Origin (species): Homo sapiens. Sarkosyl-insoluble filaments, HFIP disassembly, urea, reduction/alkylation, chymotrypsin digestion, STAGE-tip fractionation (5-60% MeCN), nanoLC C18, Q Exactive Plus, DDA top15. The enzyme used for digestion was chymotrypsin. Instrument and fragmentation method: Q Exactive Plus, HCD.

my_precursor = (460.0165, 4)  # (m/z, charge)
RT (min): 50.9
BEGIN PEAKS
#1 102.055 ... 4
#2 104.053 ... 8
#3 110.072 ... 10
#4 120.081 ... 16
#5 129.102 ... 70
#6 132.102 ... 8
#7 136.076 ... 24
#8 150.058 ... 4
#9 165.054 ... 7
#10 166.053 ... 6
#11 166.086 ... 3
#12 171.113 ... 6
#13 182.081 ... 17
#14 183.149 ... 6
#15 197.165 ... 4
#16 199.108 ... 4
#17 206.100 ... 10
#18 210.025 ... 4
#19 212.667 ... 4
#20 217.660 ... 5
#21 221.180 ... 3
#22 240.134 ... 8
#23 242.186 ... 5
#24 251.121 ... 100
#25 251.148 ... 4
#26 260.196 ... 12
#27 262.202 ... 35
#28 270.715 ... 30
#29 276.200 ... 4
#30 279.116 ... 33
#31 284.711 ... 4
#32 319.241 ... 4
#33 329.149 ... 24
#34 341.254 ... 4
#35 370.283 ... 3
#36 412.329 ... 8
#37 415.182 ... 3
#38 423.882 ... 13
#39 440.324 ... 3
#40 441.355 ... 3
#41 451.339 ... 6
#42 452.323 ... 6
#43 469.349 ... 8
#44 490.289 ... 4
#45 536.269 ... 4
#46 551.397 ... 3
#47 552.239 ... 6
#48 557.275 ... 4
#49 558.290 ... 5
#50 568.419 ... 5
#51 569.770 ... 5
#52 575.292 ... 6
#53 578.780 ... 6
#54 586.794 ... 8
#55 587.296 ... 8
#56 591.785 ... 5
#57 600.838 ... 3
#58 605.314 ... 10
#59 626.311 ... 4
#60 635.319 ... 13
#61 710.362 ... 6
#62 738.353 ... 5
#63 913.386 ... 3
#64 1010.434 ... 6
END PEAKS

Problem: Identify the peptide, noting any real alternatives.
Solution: KLKVVPTTDHIDTEKL (confidence 99%)

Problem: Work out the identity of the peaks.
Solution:
* 102.055 = imm. E
* 110.072 = imm. H
* 132.102 = y1
* 242.186 = b2
* 260.196 = y2
* 276.200 = b5-NH3^2
* 284.711 = b5^2
* 341.254 = internal LKV
* 370.283 = b3
* 415.182 = internal PTTD
* 423.882 = y11^3
* 440.324 = internal LKVV
* 441.355 = a4
* 451.339 = b4-H2O
* 452.323 = b4-NH3
* 469.349 = b4
* 490.289 = y4
* 536.269 = y9^2
* 551.397 = b5-NH3
* 552.239 = internal PTTDH
* 568.419 = b5
* 586.794 = y10^2
* 587.296 = y10^2 M+1
* 605.314 = y5
* 626.311 = y11-H2O^2
* 635.319 = y11^2

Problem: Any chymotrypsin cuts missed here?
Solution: The number of missed sites is 1: after L2.

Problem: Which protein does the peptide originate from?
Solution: TIP41-like protein (TIPRL, O75663), residues 126 to 141.

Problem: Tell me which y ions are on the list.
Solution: y1, y2, y4, y5, y9, y10 and y11.

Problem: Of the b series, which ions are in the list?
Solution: b2, b3, b4 and b5.